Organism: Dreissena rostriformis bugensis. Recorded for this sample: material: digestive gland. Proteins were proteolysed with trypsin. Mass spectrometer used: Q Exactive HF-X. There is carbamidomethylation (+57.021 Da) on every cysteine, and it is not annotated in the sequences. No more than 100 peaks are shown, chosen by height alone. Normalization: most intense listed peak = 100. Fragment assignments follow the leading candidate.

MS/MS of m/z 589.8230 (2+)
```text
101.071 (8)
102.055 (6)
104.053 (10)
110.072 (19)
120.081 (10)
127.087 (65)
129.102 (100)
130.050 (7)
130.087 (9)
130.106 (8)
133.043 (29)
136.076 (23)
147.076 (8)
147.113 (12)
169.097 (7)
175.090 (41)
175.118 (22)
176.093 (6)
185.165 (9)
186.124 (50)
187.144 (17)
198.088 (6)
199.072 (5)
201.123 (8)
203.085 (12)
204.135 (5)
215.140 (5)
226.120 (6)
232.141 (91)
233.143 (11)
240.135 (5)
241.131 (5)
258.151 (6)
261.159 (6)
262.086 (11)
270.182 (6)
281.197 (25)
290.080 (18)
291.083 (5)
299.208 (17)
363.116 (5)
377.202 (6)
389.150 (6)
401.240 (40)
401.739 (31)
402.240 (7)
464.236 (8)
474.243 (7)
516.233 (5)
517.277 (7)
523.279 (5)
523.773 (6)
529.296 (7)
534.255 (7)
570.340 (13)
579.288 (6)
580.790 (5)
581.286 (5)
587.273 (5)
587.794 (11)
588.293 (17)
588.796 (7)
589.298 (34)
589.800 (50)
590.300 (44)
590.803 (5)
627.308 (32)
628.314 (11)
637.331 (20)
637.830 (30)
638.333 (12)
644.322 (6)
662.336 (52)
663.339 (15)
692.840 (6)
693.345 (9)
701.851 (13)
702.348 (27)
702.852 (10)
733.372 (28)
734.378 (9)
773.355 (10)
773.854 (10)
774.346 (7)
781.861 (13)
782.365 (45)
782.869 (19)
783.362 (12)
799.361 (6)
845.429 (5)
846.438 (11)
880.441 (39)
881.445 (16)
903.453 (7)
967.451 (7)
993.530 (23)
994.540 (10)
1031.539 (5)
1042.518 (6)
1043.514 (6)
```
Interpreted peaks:
mz,ion
147.113,y1
377.202,y3
464.236,y4
662.336,y6
733.372,y7
880.441,y8
993.530,y9
186.124,b2
299.208,b3
129.102,y1-H2O
130.087,y1-NH3
644.322,y6-H2O
169.097,b2-NH3
281.197,b3-H2O
516.233,PTSTE internal
102.055,imm E
120.081,imm F
130.106,y1-H2O 13C
663.339,y6 13C
734.378,y7 13C
881.445,y8 13C
994.540,y9 13C
Peptide matches: {"GKLFAPTSTEK": "99%"}
Modified residues: none; Precursor mass error: -2.4 ppm; Share of listed intensity explained: 29%; Order not shown by the fragments: G1-K2, P6-T7, T9-E10